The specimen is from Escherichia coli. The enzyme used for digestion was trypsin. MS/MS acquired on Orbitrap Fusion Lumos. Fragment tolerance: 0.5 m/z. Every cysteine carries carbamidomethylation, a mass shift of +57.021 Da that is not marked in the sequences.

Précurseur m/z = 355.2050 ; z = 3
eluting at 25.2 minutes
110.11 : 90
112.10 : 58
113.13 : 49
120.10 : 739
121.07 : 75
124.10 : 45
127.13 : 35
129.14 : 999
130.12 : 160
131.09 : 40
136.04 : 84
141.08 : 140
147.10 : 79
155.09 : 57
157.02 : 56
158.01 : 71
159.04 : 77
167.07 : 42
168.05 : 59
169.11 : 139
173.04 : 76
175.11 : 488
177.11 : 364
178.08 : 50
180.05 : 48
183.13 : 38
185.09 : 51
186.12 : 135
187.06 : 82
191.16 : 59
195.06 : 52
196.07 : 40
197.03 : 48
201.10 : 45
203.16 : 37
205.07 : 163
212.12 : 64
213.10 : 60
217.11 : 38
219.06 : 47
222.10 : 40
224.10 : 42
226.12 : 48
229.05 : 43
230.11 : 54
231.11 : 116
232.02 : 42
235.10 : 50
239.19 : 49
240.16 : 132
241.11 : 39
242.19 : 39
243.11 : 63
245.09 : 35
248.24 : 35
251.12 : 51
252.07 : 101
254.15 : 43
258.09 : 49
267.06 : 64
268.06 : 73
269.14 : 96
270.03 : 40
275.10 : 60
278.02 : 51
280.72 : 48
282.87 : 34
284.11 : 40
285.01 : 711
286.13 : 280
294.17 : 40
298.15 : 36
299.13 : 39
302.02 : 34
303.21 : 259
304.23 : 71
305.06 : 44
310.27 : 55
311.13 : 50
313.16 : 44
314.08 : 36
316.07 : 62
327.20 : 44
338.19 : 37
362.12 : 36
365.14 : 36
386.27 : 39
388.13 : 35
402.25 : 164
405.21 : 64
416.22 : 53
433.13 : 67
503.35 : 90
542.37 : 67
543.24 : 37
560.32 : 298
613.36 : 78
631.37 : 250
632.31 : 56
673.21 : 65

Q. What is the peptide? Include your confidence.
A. ERFASRGLK (prob. 99%)

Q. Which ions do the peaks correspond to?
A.
147.10	y1
560.32	y5
631.37	y6
433.13	b3
129.14	y1-H2O
269.14	b2-NH3 or b7^3+
120.10	immonium F
632.31	y6 iso1

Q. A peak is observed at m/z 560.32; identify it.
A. The peak at m/z 560.32 is the ion y5, which here means the last 5 residues (SRGLK), charge 1+.